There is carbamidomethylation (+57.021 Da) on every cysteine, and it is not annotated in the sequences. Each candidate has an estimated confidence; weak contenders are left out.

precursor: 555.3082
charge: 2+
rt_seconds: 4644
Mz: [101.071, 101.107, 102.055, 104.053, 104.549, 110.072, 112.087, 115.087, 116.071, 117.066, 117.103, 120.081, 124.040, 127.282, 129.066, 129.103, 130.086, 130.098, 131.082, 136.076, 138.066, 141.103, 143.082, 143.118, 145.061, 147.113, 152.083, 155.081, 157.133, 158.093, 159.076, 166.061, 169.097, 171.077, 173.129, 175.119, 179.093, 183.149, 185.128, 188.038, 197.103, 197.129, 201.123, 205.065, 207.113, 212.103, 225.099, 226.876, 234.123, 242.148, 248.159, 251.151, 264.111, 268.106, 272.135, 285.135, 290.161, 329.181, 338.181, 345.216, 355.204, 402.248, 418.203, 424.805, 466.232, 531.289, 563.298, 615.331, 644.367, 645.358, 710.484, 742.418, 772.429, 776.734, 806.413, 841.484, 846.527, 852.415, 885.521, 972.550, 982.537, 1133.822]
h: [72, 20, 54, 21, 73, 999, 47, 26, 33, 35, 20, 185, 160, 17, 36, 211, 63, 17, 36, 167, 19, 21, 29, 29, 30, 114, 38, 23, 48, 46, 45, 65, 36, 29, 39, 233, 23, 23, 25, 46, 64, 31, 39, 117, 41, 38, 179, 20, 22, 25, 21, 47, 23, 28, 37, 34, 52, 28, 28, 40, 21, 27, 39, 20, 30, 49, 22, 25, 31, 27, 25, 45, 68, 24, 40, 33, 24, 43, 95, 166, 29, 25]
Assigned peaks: [(175.12, "y1"), (402.25, "y3"), (531.29, "y4"), (644.37, "y5"), (772.43, "y6"), (885.52, "y7"), (972.55, "y8"), (225.10, "b2"), (338.18, "b3"), (466.23, "b4"), (290.16, "b5^2+"), (158.09, "y1-NH3"), (272.14, "y2-NH3"), (197.10, "a2"), (173.13, "int. SL-CO"), (201.12, "int. SL"), (242.15, "int. LQ"), (329.18, "int. SLQ"), (101.07, "Q immonium"), (102.06, "E immonium"), (110.07, "H immonium"), (112.09, "R-NH3 immonium")]
Candidate sequences:
- HSLQIEINR (prob. 0.99)
Modified residues: none | Calculated mass: 1108.5989 Da | Precursor error: +2.6 ppm | Matched intensity: 47% | Backbone bonds with an ion: 7 of 8 | From protein: N-formylglutamate amidohydrolase (L490_1739, A0ABR4RFR1) | Species: Bordetella bronchiseptica | Observed mass: 1108.602 Da

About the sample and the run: Source organism: Bordetella bronchiseptica. Digestion: trypsin. Instrument = Q Exactive.